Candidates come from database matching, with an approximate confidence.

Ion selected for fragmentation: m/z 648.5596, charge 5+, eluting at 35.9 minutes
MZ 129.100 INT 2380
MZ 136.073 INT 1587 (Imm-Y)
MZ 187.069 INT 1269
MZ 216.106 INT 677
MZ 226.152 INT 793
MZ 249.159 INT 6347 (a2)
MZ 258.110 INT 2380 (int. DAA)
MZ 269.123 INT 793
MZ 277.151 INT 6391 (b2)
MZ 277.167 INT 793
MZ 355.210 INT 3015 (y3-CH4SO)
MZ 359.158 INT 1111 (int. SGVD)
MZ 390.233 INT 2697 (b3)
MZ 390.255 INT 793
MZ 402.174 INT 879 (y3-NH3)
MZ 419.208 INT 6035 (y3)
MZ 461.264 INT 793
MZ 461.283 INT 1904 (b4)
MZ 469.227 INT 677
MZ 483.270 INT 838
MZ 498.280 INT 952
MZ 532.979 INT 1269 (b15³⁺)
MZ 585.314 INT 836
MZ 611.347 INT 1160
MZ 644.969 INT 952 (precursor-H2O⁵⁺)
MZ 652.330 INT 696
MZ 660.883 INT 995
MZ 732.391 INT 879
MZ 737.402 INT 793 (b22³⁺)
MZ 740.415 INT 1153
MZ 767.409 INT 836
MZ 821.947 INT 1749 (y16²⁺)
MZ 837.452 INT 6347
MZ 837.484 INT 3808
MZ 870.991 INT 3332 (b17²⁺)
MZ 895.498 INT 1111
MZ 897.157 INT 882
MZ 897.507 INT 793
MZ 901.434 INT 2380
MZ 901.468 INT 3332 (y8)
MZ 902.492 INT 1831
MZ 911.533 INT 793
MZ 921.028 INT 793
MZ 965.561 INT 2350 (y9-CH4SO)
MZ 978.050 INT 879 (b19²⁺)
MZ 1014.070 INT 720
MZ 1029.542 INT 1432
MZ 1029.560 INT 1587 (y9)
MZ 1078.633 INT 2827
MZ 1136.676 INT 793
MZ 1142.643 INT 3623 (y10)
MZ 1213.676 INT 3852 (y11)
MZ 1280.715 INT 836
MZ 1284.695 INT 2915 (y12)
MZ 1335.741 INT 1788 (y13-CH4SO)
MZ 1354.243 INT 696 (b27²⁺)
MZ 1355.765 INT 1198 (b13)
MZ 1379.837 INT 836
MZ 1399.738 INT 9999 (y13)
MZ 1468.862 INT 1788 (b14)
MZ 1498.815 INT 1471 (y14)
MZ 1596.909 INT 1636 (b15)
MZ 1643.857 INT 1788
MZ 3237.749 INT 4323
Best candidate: YILAPKGLKAGDQIQSGVDAAIKPGNTLPM(+15.99)R
Reliability: 0.98
Lower-ranked matches: -
Mods: oxidation on M30
Intensity explained: 61%
Bond coverage: 15 of 30
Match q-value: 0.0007
Organism: Escherichia coli
Neutral mass: 3237.762 Da

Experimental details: The sample was digested using trypsin. Source instrument: TripleTOF 5600.